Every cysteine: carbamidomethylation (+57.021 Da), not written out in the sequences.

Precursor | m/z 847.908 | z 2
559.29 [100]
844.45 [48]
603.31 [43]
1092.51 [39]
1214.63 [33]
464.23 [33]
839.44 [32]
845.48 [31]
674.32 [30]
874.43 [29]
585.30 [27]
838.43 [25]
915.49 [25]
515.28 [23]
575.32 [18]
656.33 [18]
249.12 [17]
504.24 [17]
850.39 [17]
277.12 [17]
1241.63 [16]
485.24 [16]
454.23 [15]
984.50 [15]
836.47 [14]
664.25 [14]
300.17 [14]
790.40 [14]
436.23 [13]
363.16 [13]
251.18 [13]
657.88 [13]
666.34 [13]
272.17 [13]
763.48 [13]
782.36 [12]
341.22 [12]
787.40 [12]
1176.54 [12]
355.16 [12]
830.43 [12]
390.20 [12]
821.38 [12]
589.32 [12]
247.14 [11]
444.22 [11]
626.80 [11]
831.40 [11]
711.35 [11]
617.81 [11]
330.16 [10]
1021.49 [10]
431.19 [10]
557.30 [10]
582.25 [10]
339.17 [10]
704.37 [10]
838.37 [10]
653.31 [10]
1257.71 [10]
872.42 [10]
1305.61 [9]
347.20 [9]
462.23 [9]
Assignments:
249.12 → a2
277.12 → b2
390.20 → b3
444.22 → y3-H2O
462.23 → y3
504.24 → b4
559.29 → y4
575.32 → a5
585.30 → b5-H2O
603.31 → b5
653.31 → y11^2
656.33 → b6-H2O
674.32 → y5
787.40 → y6
821.38 → b7
874.43 → y7
1021.49 → b9
1092.51 → y9
1305.61 → y11
Match: EFLNVAM[Oxidation]SIDPEWK (confidence 50%) / EFINVAM[Oxidation]SIDPEWK (confidence 50%)
I/L variants: identical fragment masses.
Measured neutral mass: 1693.801 Da

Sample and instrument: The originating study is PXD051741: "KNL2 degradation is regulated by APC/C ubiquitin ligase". In terms of species, the sample is from Arabidopsis thaliana. The sample: extract: IgG bead affinity purification, in-gel tryptic digest. Proteolytic enzyme: trypsin. The mass spectrometer was maXis.